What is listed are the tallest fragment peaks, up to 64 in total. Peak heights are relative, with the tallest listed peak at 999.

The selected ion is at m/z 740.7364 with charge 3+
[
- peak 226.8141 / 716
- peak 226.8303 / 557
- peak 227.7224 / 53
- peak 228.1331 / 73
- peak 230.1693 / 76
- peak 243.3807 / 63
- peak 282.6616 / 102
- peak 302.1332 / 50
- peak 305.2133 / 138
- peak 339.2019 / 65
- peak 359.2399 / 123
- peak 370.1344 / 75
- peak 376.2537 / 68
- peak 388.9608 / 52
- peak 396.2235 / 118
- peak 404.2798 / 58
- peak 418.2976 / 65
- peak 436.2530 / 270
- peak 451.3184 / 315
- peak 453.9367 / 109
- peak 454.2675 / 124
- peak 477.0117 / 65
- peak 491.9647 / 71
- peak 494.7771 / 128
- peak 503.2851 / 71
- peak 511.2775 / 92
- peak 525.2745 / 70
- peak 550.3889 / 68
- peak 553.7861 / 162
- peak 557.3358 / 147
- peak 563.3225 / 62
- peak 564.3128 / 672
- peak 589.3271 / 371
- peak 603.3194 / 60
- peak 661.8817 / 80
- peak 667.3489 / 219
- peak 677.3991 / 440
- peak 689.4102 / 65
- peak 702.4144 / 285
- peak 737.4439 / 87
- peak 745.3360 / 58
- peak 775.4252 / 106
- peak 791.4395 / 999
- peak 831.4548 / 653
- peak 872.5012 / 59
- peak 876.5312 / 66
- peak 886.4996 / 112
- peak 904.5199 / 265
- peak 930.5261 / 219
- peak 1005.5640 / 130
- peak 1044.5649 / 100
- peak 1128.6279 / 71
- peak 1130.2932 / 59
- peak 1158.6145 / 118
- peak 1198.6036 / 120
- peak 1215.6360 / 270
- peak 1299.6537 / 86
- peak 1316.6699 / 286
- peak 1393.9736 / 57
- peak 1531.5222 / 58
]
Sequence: [TMTpro]-MQLNITGNNVEITEALR
Estimated confidence: near certain, 99%
Modifications: a TMTpro tag on the N-terminus; Calculated monoisotopic mass: 2219.1905 Da; Explained intensity: 56%; Backbone bonds with an ion: 13 of 16
Peaks accounted for:
228.1331 internal LN
302.1332 internal TEA
305.2133 tag ion
359.2399 y3
436.2530 b1
564.3128 b2
589.3271 y5
677.3991 b3
702.4144 y6
791.4395 b4
831.4548 y7
876.5312 a5
886.4996 b5-H2O
904.5199 b5
930.5261 y8
1005.5640 b6
1044.5649 y9
1158.6145 y10
1198.6036 y11-NH3
1215.6360 y11
1299.6537 y12-NH3
1316.6699 y12

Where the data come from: Cleavage enzyme: trypsin. Source instrument: Orbitrap Fusion Lumos.